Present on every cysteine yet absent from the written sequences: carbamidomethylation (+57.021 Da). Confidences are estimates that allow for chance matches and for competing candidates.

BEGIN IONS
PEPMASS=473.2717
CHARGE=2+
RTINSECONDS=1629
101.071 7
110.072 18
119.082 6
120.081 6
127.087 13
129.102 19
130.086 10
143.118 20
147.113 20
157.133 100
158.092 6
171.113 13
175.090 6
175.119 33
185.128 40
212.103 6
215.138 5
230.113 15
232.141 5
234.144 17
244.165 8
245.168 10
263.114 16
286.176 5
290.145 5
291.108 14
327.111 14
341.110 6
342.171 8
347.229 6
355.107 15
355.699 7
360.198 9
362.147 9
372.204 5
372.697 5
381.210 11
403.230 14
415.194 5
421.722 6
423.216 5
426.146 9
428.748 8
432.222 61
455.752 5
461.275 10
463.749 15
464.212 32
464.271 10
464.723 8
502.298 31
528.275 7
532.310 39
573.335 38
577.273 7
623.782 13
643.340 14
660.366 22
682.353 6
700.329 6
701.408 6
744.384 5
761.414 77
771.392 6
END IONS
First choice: ALTQANLSK (confidence 0.99)
Theoretical neutral mass: 944.5291 Da
Precursor error: -0.3 ppm
Intensity explained: 46%
Bond coverage: 7 of 8
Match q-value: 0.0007
Protein's organism: Marchantia polymorpha
Precursor neutral mass: 944.529 Da
Residues whose order the peaks leave open: A1-L2
Ions assigned:
101.07,immonium Q
129.10,y1-H2O
130.09,y1-NH3
147.11,y1
157.13,a2
185.13,b2
212.10,TQ-H2O internal
215.14,LT internal
230.11,TQ internal
234.14,y2
286.18,b3
347.23,y3
372.20,y7-H2O++
372.70,y7-NH3++
381.21,y7++
415.19,TQAN internal
428.75,y8-H2O++
461.28,y4
532.31,y5
643.34,y6-NH3
660.37,y6
744.38,y7-NH3
761.41,y7

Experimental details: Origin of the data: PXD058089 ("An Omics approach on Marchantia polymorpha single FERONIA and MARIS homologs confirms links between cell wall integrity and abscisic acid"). Source species: Marchantia polymorpha. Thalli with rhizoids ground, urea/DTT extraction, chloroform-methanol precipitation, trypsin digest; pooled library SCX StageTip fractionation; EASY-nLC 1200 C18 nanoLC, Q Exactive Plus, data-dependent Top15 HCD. Enzyme: trypsin. How were the spectra acquired? On Q Exactive Plus, using HCD.